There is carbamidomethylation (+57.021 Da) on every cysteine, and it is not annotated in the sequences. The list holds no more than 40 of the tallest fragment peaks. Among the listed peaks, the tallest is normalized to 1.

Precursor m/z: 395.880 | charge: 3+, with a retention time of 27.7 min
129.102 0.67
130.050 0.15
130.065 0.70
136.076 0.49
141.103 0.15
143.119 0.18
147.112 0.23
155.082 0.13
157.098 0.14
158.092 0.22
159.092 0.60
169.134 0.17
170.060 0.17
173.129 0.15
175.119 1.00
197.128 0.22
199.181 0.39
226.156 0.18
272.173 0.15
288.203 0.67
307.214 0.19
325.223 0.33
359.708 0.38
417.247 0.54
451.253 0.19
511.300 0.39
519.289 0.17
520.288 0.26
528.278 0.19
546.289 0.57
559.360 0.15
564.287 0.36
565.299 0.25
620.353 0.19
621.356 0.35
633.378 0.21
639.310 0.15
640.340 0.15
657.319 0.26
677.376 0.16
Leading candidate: KPVWEEELR (almost certain)
Molecular formula: C54H84N14O16 | Explained intensity: 46% | Bond coverage: 7 of 8 | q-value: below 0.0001 | Protein match: Junctional cadherin 5-associated protein (JCAD, Q9P266) | Residues: 166-174 | Order not fixed by the main ion series: K1-P2
Explained peaks: 175.119 = y1 | 288.203 = y2 | 159.092 = W immonium | 546.289 = y4 | 417.247 = y3 | 511.300 = b4 | 325.223 = b3 | 657.319 = y5-H2O | 158.092 = y1-NH3 | 197.128 = int. PV | 307.214 = b3-H2O | 528.278 = y4-H2O | 226.156 = b2 | 169.134 = int. PV-CO | 640.340 = b5

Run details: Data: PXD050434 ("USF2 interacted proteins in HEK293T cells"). Sample: Homo sapiens. Experimental condition: strain: HEK293T; material: cells; genotype: overexpression of GFP-USF2; treatment: GFP-Trap pull-down (bait GFP-USF2); extract: GFP-Trap eluate. Digestion of the proteins employed trypsin. Fragment spectra were generated by HCD and measured on Orbitrap Exploris 240.